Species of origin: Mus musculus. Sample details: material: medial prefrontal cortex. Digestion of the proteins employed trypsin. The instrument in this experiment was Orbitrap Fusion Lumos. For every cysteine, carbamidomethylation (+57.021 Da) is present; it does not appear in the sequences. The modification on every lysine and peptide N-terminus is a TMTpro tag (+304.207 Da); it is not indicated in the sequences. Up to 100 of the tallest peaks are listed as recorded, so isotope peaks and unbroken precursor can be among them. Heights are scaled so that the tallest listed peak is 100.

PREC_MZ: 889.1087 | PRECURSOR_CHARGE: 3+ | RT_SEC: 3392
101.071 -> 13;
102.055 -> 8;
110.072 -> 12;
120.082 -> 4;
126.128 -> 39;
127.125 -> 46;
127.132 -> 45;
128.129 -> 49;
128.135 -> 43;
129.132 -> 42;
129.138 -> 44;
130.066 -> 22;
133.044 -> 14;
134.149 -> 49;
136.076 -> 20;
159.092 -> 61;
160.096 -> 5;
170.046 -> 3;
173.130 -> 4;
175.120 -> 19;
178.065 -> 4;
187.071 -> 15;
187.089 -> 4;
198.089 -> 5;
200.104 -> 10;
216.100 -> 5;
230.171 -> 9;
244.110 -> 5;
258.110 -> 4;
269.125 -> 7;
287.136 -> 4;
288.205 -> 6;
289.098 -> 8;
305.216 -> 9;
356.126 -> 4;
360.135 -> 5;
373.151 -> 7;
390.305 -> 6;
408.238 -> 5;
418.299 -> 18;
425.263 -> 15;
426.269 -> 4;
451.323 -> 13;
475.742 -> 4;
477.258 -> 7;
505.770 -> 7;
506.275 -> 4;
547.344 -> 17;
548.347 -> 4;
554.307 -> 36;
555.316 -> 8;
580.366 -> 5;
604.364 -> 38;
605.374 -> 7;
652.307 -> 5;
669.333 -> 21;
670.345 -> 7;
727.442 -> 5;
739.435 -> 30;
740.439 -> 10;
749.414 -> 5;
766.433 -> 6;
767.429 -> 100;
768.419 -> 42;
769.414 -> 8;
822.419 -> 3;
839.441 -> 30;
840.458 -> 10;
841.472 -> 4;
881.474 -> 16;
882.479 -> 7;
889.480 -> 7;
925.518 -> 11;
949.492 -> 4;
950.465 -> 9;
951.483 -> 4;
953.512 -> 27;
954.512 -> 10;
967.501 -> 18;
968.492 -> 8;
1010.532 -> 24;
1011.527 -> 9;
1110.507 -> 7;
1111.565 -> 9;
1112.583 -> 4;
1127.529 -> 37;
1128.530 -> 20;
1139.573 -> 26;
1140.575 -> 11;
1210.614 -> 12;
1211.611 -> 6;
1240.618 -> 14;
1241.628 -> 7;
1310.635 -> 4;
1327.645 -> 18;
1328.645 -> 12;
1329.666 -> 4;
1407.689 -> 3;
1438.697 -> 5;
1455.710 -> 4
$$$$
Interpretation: LEGYWGEAQSLCQAVDEHLR
Est. probability: 0.99
Other contenders: none
Calculated monoisotopic mass: 2664.2927 Da
Taxon: Mus musculus
Measured neutral mass: 2664.304 Da
Residues the ladder does not order: A14-V15
Peak identities:
Imm-Q: 101.071
Imm-E: 102.055
Imm-H: 110.072
reporter ion: 126.128
reporter ion: 127.125
reporter ion: 127.132
reporter ion: 128.129
reporter ion: 128.135
reporter ion: 129.132
reporter ion: 129.138
Imm-C(cam): 133.044
reporter ion: 134.149
Imm-Y: 136.076
Imm-W: 159.092
Imm-W M+1: 160.096
y1: 175.120
int. EG: 187.071
int. QS-H2O: 198.089
int. AQ: 200.104
int. QS: 216.100
int. WG: 244.110
int. GEA: 258.110
int. AQS-H2O: 269.125
int. AQS: 287.136
y2: 288.205
int. CQ: 289.098
intact tag: 305.216
int. CQA: 360.135
int. WGE: 373.151
a1: 390.305
y3-NH3: 408.238
b1: 418.299
y3: 425.263
y3 M+1: 426.269
y8-NH3++: 475.742
b2: 547.344
b2 M+1: 548.347
y4: 554.307
y4 M+1: 555.316
b3: 604.364
y5-NH3: 652.307
y5: 669.333
a4: 739.435
a4 M+1: 740.439
b4-H2O: 749.414
b4: 767.429
y7-NH3: 822.419
y7: 839.441
a5: 925.518
y8-H2O: 949.492
y8-NH3: 950.465
b5: 953.512
b5 M+1: 954.512
y8: 967.501
b6: 1010.532
b6 M+1: 1011.527
y9-NH3: 1110.507
y9: 1127.529
y9 M+1: 1128.530
b7: 1139.573
b7 M+1: 1140.575
b8: 1210.614
b8 M+1: 1211.611
y10: 1240.618
y10 M+1: 1241.628
y11-NH3: 1310.635
y11: 1327.645
y11 M+1: 1328.645
b10-H2O: 1407.689
y12: 1455.710